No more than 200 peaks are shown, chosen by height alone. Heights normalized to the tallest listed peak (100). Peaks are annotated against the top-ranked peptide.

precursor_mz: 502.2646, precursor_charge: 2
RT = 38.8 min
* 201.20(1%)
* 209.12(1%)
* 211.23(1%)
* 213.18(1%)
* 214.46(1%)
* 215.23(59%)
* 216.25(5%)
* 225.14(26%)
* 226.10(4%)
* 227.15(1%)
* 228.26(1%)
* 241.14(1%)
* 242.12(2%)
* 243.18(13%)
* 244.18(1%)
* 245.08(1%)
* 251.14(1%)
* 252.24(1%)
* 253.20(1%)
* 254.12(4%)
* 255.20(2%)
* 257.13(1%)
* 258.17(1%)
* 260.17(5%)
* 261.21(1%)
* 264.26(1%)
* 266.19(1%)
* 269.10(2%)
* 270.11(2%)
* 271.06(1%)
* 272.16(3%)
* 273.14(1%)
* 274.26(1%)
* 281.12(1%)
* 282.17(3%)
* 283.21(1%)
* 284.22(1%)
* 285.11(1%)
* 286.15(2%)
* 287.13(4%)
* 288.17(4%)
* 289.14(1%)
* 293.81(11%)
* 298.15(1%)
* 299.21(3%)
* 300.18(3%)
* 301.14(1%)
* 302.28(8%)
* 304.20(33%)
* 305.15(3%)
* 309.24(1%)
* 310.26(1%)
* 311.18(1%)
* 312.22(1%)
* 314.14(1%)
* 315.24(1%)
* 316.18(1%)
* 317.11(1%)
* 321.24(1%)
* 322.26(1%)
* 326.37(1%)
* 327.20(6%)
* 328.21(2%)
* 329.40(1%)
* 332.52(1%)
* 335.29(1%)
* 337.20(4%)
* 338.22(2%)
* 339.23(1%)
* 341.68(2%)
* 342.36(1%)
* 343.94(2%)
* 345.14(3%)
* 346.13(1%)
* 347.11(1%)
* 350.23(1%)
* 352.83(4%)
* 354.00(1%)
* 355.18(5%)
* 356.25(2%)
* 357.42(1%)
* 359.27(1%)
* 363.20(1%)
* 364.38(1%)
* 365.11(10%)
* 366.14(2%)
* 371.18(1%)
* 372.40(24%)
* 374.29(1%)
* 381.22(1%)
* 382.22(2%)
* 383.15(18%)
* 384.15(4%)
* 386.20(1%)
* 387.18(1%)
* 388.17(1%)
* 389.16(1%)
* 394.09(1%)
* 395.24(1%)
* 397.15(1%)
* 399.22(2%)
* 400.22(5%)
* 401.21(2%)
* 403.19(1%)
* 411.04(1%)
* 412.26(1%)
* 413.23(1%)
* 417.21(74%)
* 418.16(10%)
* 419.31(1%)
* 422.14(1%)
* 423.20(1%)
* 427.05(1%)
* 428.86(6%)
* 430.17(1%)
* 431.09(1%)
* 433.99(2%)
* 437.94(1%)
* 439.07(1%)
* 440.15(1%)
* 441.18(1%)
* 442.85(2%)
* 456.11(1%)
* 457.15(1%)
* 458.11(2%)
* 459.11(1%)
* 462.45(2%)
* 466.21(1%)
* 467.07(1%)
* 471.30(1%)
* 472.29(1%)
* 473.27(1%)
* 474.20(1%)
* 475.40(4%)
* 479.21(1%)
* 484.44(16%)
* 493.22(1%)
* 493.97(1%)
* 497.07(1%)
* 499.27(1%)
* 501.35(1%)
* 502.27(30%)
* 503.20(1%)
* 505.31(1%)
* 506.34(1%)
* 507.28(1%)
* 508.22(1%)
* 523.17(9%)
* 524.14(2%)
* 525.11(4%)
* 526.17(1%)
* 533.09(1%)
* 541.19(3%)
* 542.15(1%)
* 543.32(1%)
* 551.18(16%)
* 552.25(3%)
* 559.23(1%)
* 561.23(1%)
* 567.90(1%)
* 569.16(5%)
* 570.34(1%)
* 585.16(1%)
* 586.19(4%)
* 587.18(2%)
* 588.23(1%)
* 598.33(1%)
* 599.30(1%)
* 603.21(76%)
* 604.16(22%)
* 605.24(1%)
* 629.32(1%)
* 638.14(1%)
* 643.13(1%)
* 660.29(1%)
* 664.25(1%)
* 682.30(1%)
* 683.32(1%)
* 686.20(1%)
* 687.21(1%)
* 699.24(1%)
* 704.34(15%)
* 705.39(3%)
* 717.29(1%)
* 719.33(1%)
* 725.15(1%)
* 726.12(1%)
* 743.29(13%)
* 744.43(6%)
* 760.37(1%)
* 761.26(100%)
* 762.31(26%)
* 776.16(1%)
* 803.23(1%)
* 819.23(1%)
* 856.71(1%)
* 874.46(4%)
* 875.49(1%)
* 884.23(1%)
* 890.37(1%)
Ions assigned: 304.20 is y2 +ER | 417.21 is y3 +L | 603.21 is y4 +W | 704.34 is y5 +T | 761.26 is y6 +G | 874.46 is y7 +L | 243.18 is b2 +EL | 300.18 is b3 +G | 286.15 is y2-H2O | 287.13 is y2-NH3 | 400.22 is y3-NH3 | 743.29 is y6-H2O | 372.40 is y6-H2O^2+ | 225.14 is b2-H2O | 282.17 is b3-H2O | 383.15 is b4-H2O | 569.16 is b5-H2O | 215.23 is a2 | 272.16 is a3 | 384.15 is b4-H2O 13C | 418.16 is y3 13C | 570.34 is b5-H2O 13C | 604.16 is y4 13C | 705.39 is y5 13C | 762.31 is y6 13C | 875.49 is y7 13C
Sequences that fit:
1) ELGTWLER (0.99)
Mods: none; Formula: C45H70N12O14; Precursor mass error: +1.2 ppm; Bond coverage: 6 of 7; Protein: Uncharacterized ABC transporter ATP-binding protein YhaQ (yhaQ, C0SPB4); Protein positions: 109-116

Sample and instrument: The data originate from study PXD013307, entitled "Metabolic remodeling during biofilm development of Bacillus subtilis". Taxon: Bacillus subtilis subsp. subtilis NCIB 3610 = ATCC 6051 = DSM 10. Experimental condition: strain: NCIB 3610; material: pellicle biofilm cells; time: 32 h. Proteins were cut into peptides with trypsin. Ion dissociation was performed by HCD. Fragment m/z values are accurate only to about 0.5.